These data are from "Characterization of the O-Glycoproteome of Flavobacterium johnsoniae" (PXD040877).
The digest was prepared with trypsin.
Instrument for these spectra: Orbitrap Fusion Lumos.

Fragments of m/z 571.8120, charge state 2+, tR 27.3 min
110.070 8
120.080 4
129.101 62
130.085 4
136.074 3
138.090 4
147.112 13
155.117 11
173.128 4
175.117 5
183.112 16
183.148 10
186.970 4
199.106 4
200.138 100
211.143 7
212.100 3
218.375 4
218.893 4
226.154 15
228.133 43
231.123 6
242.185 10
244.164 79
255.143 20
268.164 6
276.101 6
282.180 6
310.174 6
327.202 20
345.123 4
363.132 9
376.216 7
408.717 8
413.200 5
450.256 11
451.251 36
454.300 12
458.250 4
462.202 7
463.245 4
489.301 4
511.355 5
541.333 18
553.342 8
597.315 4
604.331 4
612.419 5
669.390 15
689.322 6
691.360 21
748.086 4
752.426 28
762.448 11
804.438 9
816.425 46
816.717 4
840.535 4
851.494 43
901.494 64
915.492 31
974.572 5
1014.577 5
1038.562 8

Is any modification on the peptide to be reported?
Reportable modification: yes; oxidation on M4.

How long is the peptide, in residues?
Residues: 10.

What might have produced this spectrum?
NLVM(ox)QSPIPK
Conf.: almost certain

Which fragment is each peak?
- 129.101: y1-H2O+
- 130.085: y1-NH3+
- 147.112: y1+
- 183.148: internal PI-CO
- 200.138: a2+
- 211.143: internal PI
- 226.154: y2-H2O+
- 228.133: b2+
- 244.164: y2+
- 276.101: internal M(ox)Q
- 310.174: b3-NH3+
- 327.202: b3+
- 345.123: internal M(ox)QS-H2O
- 363.132: internal M(ox)QS
- 408.717: y7++
- 454.300: y4+
- 458.250: y8++
- 462.202: internal VM(ox)QS
- 541.333: y5+
- 669.390: y6+
- 689.322: b6+
- 752.426: y7-CH4SO+
- 816.425: y7+
- 851.494: y8-CH4SO+
- 915.492: y8+
Probable second peptide in the scan: KLPLSDIASAK (2+), giving b2+ 242.185, y4+ 376.216, y5+ 489.301, y6+ 604.331, y7+ 691.360, y8+ 804.438, y9+ 901.494, y10+ 1014.577